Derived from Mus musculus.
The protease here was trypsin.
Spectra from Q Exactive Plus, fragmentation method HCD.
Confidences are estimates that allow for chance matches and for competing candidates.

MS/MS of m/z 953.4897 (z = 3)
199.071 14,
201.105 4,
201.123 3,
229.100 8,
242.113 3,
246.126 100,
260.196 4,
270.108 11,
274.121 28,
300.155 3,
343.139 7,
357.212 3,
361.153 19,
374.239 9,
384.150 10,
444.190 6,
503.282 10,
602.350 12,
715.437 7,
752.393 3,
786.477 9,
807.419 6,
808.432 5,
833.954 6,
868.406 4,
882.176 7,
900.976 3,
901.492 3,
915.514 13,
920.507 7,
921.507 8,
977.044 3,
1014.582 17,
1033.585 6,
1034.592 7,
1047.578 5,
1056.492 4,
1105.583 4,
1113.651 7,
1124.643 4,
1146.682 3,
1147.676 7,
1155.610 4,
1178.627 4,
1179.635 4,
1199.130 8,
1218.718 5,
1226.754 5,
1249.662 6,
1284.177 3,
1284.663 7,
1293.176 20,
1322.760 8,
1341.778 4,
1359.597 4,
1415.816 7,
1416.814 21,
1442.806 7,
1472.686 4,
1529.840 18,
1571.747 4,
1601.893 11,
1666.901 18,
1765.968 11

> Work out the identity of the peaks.
260.20  y2
374.24  y3
503.28  y4
602.35  y5
715.44  y6
786.48  y7
915.51  y8
1014.58  y9
1113.65  y10
1442.81  y13
1529.84  y14
1666.90  y15
833.95  y15++
1765.97  y16
1047.58  y20++
1155.61  y22++
1199.13  y23++
1249.66  y24++
1293.18  y25++
274.12  b2
361.15  b3
357.21  y3-NH3
1284.66  y25-NH3++
343.14  b3-H2O
444.19  b4-H2O
246.13  a2
201.12  internal LS
300.16  internal VEA

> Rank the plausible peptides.
C[Carbamidomethyl]LSTSTDAASVVHSTDLVVEAIVENLK - 99%